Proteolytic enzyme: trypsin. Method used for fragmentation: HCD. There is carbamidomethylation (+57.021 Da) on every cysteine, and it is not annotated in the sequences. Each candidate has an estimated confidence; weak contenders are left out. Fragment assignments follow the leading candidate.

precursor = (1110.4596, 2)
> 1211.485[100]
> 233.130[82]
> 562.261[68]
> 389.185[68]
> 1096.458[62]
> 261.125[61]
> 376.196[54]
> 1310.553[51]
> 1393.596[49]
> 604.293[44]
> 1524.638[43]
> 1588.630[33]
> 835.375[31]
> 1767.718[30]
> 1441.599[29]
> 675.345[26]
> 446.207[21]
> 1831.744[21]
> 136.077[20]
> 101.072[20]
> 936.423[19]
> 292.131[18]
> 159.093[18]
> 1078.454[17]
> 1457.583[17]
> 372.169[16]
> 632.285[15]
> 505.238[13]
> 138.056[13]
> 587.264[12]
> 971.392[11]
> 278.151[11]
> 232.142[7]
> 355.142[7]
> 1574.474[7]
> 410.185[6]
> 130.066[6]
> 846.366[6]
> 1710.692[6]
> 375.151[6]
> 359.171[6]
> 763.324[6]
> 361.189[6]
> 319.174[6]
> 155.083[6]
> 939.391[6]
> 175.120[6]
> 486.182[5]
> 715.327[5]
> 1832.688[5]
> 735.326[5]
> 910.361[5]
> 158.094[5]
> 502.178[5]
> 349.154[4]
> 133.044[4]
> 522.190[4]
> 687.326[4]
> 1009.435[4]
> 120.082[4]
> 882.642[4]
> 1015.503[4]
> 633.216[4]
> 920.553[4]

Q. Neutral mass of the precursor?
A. Computed: 2218.905 Da. Method: (m/z − 1.00728) × 2.

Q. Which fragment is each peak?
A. 175.120: y1 +R, 232.142: y2 +G, 319.174: y3 +S, 376.196: y4 +G, 505.238: y5 +E, 562.261: y6 +G, 675.345: y7 +L, 835.375: y8 +C, 936.423: y9 +T, 1096.458: y10 +C, 1211.485: y11 +D, 1310.553: y12 +V, 1457.583: y13 +M[+15.9949], 1588.630: y14 +M, 1831.744: y16 +GW, 261.125: b2 +PY, 389.185: b3 +Q, 446.207: b4 +G, 632.285: b5 +W, 763.324: b6 +M, 910.361: b7 +M[+15.9949], 1009.435: b8 +V, 158.094: y1-NH3, 359.171: y4-NH3, 1078.454: y10-H2O, 1393.596: y13-CH4SO, 1524.638: y14-CH4SO, 971.392: y17-H2O^2+, 846.366: b7-CH4SO, 233.130: a2, 361.189: a3, 604.293: a5, 292.131: internal YQ, 349.154: internal YQG, 372.169: internal QGW, 375.151: internal GWM, 522.190: internal GWMM[+15.9949], 101.072: immonium Q, 133.044: immonium C(cam), 136.077: immonium Y, 159.093: immonium W

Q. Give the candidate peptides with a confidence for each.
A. PYQGWMM[+15.9949]VDCTCLGEGSGR (confidence 85%) or PYQGWM[+15.9949]MVDCTCLGEGSGR (confidence 10%)
Localization is not certain.

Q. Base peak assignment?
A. m/z 1211.485 is identified as y11, representing the last 11 residues (DCTCLGEGSGR), charge 1+.

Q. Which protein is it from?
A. Fibronectin (FN1, P02751), residues 204 to 222.

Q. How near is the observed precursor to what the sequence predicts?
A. Theory gives m/z 1110.4525; the error is then +6.4 ppm.